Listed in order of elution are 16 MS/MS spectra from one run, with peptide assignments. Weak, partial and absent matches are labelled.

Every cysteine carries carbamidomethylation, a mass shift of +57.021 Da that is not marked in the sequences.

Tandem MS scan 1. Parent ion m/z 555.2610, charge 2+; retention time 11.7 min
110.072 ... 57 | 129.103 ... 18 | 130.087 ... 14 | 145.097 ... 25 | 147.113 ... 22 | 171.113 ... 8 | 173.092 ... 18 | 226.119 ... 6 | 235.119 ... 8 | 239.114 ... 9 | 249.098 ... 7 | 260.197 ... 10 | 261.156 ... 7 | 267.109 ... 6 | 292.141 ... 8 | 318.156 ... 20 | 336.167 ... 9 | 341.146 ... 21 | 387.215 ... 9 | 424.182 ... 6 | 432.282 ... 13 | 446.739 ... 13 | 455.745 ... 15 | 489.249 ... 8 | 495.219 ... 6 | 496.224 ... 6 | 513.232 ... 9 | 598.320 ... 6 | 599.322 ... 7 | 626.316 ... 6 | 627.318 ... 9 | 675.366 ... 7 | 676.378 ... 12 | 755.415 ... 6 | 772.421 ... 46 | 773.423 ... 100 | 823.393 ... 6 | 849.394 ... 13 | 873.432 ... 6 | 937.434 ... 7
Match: TAEESM(ox)AINK, fairly confident
PTMs: oxidation on M6
Error: +0.4 ppm
Share of listed intensity explained: 21%
Cleavages seen: 3 of 9
Explained peaks: 147.11 is y1, 261.16 is y2, 937.43 is y8, 173.09 is b2, 129.10 is y1-H2O, 130.09 is y1-NH3, 873.43 is y8-CH4SO, 496.22 is y9-NH3++, 145.10 is a2

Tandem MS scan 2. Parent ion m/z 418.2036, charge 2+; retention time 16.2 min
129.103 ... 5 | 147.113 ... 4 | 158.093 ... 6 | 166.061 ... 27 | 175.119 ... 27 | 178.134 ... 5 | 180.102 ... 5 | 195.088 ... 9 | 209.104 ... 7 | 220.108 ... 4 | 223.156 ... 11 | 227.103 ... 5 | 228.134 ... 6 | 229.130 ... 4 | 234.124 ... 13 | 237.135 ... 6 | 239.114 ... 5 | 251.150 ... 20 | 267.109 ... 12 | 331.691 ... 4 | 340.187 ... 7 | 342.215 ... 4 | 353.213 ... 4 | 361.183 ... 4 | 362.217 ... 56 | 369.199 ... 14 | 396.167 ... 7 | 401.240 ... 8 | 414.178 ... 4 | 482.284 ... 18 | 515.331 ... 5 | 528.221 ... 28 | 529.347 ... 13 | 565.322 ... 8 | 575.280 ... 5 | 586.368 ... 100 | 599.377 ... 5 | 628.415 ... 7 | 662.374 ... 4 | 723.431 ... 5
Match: LM(ox)VDEGR, fairly confident
PTMs: oxidation on M2
Error: +2.5 ppm
Share of listed intensity explained: 8%
Cleavages seen: 3 of 6
Explained peaks: 175.12 is y1, 361.18 is y3, 575.28 is y5, 158.09 is y1-NH3
Likely interfering peptide: HEFNPM(ox)LGHR (3+), giving 267.11 is b2, 369.20 is y3, 414.18 is b3, 482.28 is y4, 528.22 is b4

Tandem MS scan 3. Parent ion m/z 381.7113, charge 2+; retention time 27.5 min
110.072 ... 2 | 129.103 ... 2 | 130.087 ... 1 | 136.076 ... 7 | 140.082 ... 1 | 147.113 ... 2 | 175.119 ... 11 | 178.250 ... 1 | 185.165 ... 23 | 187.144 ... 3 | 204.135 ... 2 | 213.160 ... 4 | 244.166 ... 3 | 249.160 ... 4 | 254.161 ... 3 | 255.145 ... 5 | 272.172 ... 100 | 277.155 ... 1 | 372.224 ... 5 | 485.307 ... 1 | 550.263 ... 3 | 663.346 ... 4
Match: NGIAYPK, fairly confident
PTMs: none
Error: +1.1 ppm
Share of listed intensity explained: 8%
Cleavages seen: 2 of 6
Explained peaks: 147.11 is y1, 244.17 is y2, 129.10 is y1-H2O, 130.09 is y1-NH3, 136.08 is immonium Y

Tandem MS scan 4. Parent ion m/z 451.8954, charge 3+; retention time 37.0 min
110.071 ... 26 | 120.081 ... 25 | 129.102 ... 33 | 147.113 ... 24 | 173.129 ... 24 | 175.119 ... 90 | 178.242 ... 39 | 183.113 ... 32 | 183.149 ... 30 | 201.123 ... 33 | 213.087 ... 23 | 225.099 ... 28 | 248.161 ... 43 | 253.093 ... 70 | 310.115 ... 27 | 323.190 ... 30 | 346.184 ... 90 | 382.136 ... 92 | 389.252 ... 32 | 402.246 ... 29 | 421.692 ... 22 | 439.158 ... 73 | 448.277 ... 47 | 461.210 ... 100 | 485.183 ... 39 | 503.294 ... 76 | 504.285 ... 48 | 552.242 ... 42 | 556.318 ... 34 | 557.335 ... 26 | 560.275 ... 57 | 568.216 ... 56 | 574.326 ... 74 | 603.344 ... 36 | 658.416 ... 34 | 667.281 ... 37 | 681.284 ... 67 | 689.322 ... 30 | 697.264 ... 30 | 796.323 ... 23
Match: DGHEIEVATNLR, confident
PTMs: none
Error: -3.0 ppm
Share of listed intensity explained: 30%
Cleavages seen: 8 of 11
Explained peaks: 175.12 is y1, 402.25 is y3, 503.29 is y4, 574.33 is y5, 310.12 is b3, 439.16 is b4, 552.24 is b5, 681.28 is b6, 556.32 is y5-H2O, 110.07 is immonium H
Likely interfering peptide: DHEWVEVDGNR (3+), giving 253.09 is b2, 346.18 is y3, 382.14 is b3, 461.21 is y4, 560.28 is y5, 568.22 is b4, 667.28 is b5, 689.32 is y6, 796.32 is b6

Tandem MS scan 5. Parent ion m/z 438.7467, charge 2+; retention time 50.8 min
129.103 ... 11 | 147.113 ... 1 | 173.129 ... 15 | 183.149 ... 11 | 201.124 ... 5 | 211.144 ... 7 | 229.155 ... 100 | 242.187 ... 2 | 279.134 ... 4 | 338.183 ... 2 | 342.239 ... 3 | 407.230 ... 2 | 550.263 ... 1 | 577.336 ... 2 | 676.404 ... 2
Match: DGTMLVLK, tentative
Explained peaks: 147.11 is y1, 129.10 is y1-H2O, 242.19 is y2-H2O, 342.24 is y3-NH3

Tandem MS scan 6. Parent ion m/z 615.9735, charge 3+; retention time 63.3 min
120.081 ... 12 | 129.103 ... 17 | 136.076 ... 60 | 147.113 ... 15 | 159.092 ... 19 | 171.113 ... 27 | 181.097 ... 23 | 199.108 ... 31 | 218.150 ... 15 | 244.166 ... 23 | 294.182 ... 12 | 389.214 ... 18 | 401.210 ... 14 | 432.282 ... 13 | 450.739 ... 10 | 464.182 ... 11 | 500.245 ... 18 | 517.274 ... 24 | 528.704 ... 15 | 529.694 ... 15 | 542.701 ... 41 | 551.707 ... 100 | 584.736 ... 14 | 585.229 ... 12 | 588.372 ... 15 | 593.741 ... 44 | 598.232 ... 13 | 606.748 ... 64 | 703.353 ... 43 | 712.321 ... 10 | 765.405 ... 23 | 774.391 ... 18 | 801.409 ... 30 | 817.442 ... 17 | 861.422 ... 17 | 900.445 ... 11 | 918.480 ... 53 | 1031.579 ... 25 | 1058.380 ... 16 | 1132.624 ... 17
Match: FPHLVGNYGSAWQNQK, confident
PTMs: none
Error: +1.5 ppm
Share of listed intensity explained: 29%
Cleavages seen: 7 of 15
Explained peaks: 147.11 is y1, 389.21 is y3, 517.27 is y4, 703.35 is y5, 774.39 is y6, 861.42 is y7, 765.41 is b7, 129.10 is y1-H2O, 500.25 is y4-NH3, 120.08 is immonium F, 136.08 is immonium Y, 159.09 is immonium W

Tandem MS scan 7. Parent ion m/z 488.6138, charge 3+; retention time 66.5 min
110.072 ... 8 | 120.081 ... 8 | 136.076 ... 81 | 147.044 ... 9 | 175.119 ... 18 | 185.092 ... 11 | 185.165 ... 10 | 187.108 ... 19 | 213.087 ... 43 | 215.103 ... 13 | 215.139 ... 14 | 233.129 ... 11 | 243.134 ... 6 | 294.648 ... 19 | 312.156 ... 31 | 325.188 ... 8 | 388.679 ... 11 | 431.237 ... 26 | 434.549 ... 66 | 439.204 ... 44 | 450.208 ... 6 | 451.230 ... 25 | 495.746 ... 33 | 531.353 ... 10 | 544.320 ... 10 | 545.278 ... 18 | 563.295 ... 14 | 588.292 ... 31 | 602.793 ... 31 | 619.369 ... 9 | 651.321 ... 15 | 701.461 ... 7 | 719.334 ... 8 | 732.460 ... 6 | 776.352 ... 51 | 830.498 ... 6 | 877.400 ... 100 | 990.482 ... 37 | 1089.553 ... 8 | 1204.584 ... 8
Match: THPNLAEGIATLVK, fairly confident
PTMs: none
Error: +3.5 ppm
Share of listed intensity explained: 8%
Cleavages seen: 5 of 13
Explained peaks: 531.35 is y5, 701.46 is y7, 830.50 is y8, 450.21 is b4, 563.30 is b5, 545.28 is b5-H2O, 110.07 is immonium H
Likely interfering peptide: YPDVITGMHFER (3+), giving 175.12 is y1, 451.23 is y3, 588.29 is y4, 719.33 is y5, 776.35 is y6, 877.40 is y7, 990.48 is y8, 1089.55 is y9, 1204.58 is y10

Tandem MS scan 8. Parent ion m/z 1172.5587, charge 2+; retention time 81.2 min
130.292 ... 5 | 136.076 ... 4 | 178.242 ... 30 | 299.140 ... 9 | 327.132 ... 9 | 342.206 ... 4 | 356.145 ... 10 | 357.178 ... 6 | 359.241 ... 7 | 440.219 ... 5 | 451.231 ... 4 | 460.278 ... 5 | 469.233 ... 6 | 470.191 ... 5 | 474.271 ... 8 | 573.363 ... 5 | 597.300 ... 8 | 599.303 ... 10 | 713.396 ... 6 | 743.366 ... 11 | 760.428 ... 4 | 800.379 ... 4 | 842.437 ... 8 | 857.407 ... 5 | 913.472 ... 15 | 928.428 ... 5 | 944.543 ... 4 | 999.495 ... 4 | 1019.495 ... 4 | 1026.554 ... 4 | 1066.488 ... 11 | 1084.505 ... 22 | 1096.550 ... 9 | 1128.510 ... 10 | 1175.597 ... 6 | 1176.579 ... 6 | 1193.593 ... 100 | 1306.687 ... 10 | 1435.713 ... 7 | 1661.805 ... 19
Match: YYLENPEELPPAANPGDDLAR, confident
PTMs: none
Error: +0.4 ppm
Share of listed intensity explained: 62%
Cleavages seen: 12 of 20
Explained peaks: 359.24 is y3, 474.27 is y4, 743.37 is y7, 857.41 is y8, 999.50 is y10, 1096.55 is y11, 1193.59 is y12, 597.30 is y12++, 1306.69 is y13, 1435.71 is y14, 1661.81 is y16, 327.13 is b2, 440.22 is b3, 1175.60 is y12-H2O, 1176.58 is y12-NH3, 299.14 is a2, 356.15 is internal PEE, 357.18 is internal LEN, 451.23 is internal PPAAN, 469.23 is internal PEEL, 470.19 is internal ENPE, 136.08 is immonium Y

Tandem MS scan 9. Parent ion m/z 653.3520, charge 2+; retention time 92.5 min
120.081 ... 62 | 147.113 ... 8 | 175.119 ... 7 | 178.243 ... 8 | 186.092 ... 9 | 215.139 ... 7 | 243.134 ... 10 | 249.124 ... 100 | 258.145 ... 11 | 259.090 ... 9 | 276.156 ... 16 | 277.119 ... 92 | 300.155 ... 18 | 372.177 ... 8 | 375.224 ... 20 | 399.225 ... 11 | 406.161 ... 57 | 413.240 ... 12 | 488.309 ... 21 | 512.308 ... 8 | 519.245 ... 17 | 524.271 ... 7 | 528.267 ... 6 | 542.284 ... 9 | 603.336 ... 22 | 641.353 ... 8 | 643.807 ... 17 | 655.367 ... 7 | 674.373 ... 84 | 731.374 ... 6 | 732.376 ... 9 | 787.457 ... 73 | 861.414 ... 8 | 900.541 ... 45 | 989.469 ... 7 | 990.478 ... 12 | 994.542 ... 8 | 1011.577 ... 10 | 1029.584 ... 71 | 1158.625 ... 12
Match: FEELIADLVEK, confident
PTMs: none
Error: +2.3 ppm
Share of listed intensity explained: 84%
Cleavages seen: 10 of 10
Explained peaks: 147.11 is y1, 276.16 is y2, 375.22 is y3, 488.31 is y4, 603.34 is y5, 674.37 is y6, 787.46 is y7, 900.54 is y8, 1029.58 is y9, 1158.63 is y10, 277.12 is b2, 406.16 is b3, 519.25 is b4, 258.15 is y2-H2O, 1011.58 is y9-H2O, 249.12 is a2, 215.14 is internal EL-CO, 243.13 is internal EL, 300.16 is internal IAD, 372.18 is internal EEL, 399.23 is internal ADLV, 413.24 is internal LIAD, 120.08 is immonium F

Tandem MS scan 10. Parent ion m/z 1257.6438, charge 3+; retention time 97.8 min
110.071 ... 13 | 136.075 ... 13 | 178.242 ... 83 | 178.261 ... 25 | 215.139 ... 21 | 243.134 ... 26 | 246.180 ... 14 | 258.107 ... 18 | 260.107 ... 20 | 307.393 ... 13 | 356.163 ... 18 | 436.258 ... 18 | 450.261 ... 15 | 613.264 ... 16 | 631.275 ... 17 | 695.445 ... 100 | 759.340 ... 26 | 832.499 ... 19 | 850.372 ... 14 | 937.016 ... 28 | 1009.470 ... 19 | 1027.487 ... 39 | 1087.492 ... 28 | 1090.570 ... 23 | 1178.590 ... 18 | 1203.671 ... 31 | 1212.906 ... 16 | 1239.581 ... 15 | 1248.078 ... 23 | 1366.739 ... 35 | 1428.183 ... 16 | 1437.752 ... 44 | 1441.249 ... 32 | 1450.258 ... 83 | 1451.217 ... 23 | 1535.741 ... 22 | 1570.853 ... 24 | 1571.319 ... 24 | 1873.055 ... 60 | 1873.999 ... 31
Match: ELMQEAGIPTAAHATFTEPGPALAYLEEHPGPVVVK, fairly confident
PTMs: none
Error: +1.9 ppm
Share of listed intensity explained: 62%
Cleavages seen: 12 of 35
Explained peaks: 246.18 is y2, 695.45 is y7, 832.50 is y8, 1090.57 is y10, 1203.67 is y11, 1366.74 is y12, 1437.75 is y13, 1873.06 is y18, 937.02 is y18++, 1450.26 is y28++, 1570.85 is y31++, 243.13 is b2, 631.28 is b5, 759.34 is b7, 1441.25 is y28-H2O++, 356.16 is b3-H2O, 613.26 is b5-H2O, 215.14 is a2, 258.11 is internal QE, 260.11 is internal MQ, 436.26 is internal PGPAL, 110.07 is immonium H, 136.08 is immonium Y

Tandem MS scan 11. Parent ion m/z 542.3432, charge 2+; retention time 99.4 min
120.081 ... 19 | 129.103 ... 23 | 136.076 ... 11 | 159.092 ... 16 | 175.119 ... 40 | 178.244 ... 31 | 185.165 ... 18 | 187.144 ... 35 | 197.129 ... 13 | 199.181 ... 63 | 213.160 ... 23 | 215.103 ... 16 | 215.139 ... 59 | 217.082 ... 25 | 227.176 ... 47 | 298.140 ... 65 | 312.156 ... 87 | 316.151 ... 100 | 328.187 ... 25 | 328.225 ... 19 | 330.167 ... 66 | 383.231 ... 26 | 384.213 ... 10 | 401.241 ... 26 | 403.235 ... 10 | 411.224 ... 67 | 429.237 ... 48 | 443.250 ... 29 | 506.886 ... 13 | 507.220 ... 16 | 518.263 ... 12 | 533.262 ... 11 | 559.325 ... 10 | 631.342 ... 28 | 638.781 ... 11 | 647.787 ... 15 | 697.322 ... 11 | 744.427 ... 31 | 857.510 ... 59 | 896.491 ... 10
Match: LIILLDLDR, confident
PTMs: none
Error: +1.8 ppm
Share of listed intensity explained: 23%
Cleavages seen: 6 of 8
Explained peaks: 175.12 is y1, 403.24 is y3, 518.26 is y4, 631.34 is y5, 744.43 is y6, 857.51 is y7, 227.18 is b2, 199.18 is a2

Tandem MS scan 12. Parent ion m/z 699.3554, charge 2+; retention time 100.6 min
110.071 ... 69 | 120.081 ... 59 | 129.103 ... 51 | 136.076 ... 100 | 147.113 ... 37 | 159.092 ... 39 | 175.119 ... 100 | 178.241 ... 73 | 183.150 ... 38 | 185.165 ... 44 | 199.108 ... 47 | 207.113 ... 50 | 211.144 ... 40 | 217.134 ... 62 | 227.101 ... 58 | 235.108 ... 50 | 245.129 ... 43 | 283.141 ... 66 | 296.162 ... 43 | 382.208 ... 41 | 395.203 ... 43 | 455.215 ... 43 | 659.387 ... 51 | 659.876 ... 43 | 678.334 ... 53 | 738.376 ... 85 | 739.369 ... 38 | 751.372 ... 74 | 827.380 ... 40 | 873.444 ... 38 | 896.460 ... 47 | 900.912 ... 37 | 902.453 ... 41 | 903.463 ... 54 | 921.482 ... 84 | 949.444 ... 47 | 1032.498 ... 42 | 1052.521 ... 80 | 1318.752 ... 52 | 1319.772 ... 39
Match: (pyro)-QALAEEELENLR, fairly confident
PTMs: cyclisation to pyroglutamate on the N-terminus
Error: +9.2 ppm
Share of listed intensity explained: 9%
Cleavages seen: 3 of 11
Explained peaks: 175.12 is y1, 902.45 is y7, 296.16 is b3

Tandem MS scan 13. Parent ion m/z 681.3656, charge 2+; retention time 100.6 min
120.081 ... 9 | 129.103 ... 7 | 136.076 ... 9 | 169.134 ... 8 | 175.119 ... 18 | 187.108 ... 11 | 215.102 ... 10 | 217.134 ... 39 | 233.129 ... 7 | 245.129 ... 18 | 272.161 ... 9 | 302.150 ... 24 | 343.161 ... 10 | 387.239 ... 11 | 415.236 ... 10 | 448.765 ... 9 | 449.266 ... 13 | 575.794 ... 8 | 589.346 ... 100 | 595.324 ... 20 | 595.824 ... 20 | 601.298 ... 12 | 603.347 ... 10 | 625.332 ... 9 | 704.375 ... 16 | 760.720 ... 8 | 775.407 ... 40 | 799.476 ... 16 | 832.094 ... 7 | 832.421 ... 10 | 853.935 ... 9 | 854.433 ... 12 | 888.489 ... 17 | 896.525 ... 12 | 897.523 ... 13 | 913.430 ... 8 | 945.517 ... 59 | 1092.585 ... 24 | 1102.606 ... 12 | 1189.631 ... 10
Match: ATPFGLADPLFGR, confident
PTMs: none
Error: +2.0 ppm
Share of listed intensity explained: 65%
Cleavages seen: 8 of 12
Explained peaks: 175.12 is y1, 589.35 is y5, 704.38 is y6, 775.41 is y7, 888.49 is y8, 945.52 is y9, 1092.59 is y10, 1189.63 is y11, 595.32 is y11++, 217.13 is internal PF-CO, 245.13 is internal PF, 302.15 is internal PFG, 415.24 is internal PFGL, 601.30 is internal PFGLAD, 120.08 is immonium F, 595.82 is y11++ 13C

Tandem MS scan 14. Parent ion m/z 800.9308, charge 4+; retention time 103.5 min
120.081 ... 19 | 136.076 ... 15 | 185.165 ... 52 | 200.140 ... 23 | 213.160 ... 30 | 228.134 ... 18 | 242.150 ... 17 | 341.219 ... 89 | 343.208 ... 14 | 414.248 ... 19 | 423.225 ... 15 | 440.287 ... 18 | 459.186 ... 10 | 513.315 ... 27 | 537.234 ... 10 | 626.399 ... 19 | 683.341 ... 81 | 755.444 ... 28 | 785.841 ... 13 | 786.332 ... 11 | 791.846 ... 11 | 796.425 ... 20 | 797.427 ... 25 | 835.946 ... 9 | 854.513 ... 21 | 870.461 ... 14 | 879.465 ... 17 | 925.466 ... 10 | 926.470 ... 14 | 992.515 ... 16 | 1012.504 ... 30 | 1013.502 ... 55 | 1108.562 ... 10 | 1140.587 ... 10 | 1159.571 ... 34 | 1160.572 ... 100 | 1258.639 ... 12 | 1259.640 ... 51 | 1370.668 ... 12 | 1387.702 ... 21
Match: VAHTLASGNVLEHIDLSPEYSIVEIVAPAR, fairly confident
PTMs: none
Error: +2.0 ppm
Share of listed intensity explained: 22%
Cleavages seen: 9 of 29
Explained peaks: 343.21 is y3, 414.25 is y4, 513.32 is y5, 626.40 is y6, 755.44 is y7, 854.51 is y8, 835.95 is b16++, 879.47 is b17++, 992.52 is b19++, 870.46 is b17-H2O++, 1108.56 is b21-H2O++, 796.43 is parent-H2O++++, 136.08 is immonium Y

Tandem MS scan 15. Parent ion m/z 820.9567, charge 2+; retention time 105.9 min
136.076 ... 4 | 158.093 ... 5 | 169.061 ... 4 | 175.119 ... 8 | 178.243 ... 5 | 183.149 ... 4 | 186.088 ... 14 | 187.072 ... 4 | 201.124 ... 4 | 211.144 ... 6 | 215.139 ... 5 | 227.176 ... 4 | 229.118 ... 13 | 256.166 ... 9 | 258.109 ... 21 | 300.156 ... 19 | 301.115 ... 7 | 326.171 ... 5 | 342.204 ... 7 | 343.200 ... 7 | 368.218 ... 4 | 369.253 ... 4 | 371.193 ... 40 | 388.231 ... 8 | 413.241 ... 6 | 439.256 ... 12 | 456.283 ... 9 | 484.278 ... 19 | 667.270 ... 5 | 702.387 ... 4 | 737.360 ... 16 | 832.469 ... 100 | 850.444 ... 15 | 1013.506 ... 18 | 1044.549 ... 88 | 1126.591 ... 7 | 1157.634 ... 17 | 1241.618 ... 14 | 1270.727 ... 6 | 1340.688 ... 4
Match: LDAALLPDPFASLAAR, fairly confident
PTMs: none
Error: +3.3 ppm
Share of listed intensity explained: 73%
Cleavages seen: 7 of 15
Explained peaks: 175.12 is y1, 832.47 is y8, 1044.55 is y10, 1157.63 is y11, 1270.73 is y12, 229.12 is b2, 300.16 is b3, 371.19 is b4, 484.28 is b5, 158.09 is y1-NH3, 201.12 is a2, 343.20 is a4, 456.28 is a5, 183.15 is internal LP-CO, 187.07 is internal DA, 211.14 is internal LP, 227.18 is internal LL, 256.17 is internal AAL, 258.11 is internal DAA, 326.17 is internal LPD, 369.25 is internal AALL, 439.26 is internal LLPD
Likely interfering peptide: NADVDLYISFDNVR (2+), giving 186.09 is b2, 301.12 is b3, 388.23 is y3, 737.36 is y6, 850.44 is y7, 1013.51 is y8, 1126.59 is y9, 1241.62 is y10, 1340.69 is y11

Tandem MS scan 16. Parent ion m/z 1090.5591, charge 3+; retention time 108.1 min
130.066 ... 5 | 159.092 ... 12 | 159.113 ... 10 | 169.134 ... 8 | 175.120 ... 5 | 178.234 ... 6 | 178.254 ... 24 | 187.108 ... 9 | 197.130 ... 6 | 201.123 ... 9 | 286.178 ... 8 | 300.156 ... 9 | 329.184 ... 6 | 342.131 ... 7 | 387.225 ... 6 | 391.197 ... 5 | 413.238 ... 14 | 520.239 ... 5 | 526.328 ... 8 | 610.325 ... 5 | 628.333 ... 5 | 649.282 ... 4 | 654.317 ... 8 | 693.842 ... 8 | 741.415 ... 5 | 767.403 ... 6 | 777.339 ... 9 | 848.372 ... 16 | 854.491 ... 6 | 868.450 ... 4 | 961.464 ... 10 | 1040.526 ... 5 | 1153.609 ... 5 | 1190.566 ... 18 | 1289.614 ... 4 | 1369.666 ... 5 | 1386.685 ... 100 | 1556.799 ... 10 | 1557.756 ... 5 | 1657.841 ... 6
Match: SVVTPEDIAQIVSSWTGIPVTQLAQEESER, confident
PTMs: none
Error: +2.8 ppm
Share of listed intensity explained: 75%
Cleavages seen: 17 of 29
Explained peaks: 175.12 is y1, 391.20 is y3, 520.24 is y4, 649.28 is y5, 777.34 is y6, 848.37 is y7, 961.46 is y8, 1190.57 is y10, 1289.61 is y11, 1386.69 is y12, 693.84 is y12++, 1556.80 is y14, 1657.84 is y15, 187.11 is b2, 286.18 is b3, 387.23 is b4, 1040.53 is b10, 1153.61 is b11, 1369.67 is y12-NH3, 159.11 is a2, 169.13 is internal PV-CO, 197.13 is internal PV, 201.12 is internal VT, 300.16 is internal DIA, 329.18 is internal VTQ, 342.13 is internal PED, 159.09 is immonium W

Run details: The biological material was derived from Moorella thermoacetica ATCC 39073. Proteins were proteolysed with trypsin. How were the spectra acquired? On Orbitrap Fusion Lumos, using HCD.